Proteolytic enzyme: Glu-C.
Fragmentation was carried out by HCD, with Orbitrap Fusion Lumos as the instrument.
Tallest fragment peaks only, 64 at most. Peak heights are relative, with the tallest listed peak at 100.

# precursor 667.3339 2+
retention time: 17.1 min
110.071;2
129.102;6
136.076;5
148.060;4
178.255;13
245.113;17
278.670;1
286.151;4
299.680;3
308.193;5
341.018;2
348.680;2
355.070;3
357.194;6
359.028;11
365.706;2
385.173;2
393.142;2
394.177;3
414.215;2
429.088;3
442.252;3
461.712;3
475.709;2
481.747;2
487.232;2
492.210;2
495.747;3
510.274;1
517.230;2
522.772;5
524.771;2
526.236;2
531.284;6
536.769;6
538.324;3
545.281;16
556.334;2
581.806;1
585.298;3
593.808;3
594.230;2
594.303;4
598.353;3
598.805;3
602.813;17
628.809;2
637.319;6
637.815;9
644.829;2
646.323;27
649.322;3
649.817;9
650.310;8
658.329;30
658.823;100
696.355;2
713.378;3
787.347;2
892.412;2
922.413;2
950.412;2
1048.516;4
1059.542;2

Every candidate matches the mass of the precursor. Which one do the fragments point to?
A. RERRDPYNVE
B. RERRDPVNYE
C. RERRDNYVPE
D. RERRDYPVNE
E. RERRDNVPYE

Final answer: C, RERRDNYVPE. Matches among the b and y ions: 10 for A, 10 for B, 13 for C, 10 for D and 11 for E.

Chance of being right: 99%
Peak labels: 136.076 Imm-Y, 148.060 y1, 245.113 y2, 286.151 b2, 348.680 b5-NH3(2+), 357.194 b5(2+), 393.142 internal DNY, 414.215 b6(2+), 442.252 b3, 487.232 b7-NH3(2+), 492.210 internal DNYV, 495.747 b7(2+), 536.769 b8-NH3(2+), 545.281 b8(2+), 585.298 b9-NH3(2+), 593.808 b9(2+), 598.353 b4, 658.329 precursor-H2O(2+), 658.823 precursor-NH3(2+), 696.355 b5-NH3, 713.378 b5, 892.412 y7, 1048.516 y8